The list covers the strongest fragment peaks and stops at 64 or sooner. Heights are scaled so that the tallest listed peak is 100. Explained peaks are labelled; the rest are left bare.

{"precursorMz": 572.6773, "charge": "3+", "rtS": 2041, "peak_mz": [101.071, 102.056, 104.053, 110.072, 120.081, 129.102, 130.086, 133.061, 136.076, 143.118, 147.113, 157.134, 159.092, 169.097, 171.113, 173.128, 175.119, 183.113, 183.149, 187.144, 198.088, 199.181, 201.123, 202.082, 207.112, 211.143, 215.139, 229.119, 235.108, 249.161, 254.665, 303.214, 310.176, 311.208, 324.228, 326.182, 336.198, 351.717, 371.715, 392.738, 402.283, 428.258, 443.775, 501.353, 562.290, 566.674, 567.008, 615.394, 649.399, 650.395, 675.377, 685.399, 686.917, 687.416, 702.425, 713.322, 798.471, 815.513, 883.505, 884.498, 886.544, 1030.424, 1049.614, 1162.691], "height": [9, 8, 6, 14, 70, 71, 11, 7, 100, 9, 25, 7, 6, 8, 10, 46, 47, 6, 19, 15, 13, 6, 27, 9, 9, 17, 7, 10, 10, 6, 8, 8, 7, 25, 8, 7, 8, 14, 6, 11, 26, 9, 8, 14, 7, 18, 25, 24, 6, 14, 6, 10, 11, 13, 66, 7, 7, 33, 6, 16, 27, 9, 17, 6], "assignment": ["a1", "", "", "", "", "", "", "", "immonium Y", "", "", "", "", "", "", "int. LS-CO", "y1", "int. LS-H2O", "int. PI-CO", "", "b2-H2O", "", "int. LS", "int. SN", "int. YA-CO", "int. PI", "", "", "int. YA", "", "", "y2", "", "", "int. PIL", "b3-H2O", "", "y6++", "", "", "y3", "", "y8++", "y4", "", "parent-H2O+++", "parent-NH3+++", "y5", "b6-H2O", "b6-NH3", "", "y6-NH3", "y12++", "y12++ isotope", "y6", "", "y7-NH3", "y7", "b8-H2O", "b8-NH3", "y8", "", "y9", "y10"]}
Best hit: QSKPILYALSNVVKR
Probability correct: 0.99
Molecular formula: C78H134N22O21
Mass error: +0.4 ppm
Neutral mass: 1715.010 Da

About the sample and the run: The sample was sourced from Salmo salar. Naive Atlantic salmon were challenged with the amoeba Paramoeba perurans, the cause of amoebic gill disease, and gill and serum were sampled from unchallenged controls and at 2, 3, 4, 7, 9, 11 and 14 days post-inoculation (four fish per timepoint). Label-free proteomics compared each timepoint with naive controls to characterise the early host immune response. This deposit holds serum runs only. The sample: material: blood serum. Cleaved with trypsin. Tandem mass spectra were obtained on Q Exactive by means of HCD fragmentation.